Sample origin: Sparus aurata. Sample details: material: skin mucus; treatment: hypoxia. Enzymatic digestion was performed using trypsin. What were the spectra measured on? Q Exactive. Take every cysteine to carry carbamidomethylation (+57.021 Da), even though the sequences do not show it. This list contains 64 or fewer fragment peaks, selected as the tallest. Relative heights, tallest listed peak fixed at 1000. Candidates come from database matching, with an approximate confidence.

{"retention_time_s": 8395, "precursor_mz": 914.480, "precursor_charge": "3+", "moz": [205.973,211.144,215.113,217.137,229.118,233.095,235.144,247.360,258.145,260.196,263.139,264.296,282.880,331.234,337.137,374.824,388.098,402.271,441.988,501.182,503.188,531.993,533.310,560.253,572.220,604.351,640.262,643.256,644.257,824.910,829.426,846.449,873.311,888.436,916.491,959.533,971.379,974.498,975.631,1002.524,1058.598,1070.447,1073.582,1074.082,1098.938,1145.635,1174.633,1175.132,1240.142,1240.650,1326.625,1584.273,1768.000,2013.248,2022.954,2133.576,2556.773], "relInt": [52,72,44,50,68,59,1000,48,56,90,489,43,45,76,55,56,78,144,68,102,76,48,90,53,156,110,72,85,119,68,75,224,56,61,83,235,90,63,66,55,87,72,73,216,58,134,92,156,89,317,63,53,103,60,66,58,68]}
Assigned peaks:
internal MT	233.095
a2	235.144
internal GLS	258.145
y2	260.196
b2	263.139
y3	331.234
y4	402.271
y5	533.310
y6	604.351
y8-17	829.426
y8	846.449
y9	959.533
y10	1058.598
y20^2+	1073.582
y11	1145.635
y22^2+	1174.633
y22^2+ isotope	1175.132
y23^2+	1240.142
Peptide call: YVMTTTTLERTEGLSVLNQAMAAIK
Probability: 0.99
Modifications: none; Molecular formula: C118H201N31O39S2; Calculated mass: 2740.4139 Da; Backbone bonds with an ion: 12 of 24; Protein match: Eukaryotic translation initiation factor 2 subunit 1 (EIF2S1, A0A671U9T7); Organism: Sparus aurata; Observed mass: 2740.418 Da; Order not fixed by the main ion series: Y1-V2, T6-L14, N18-Q19, I24-K25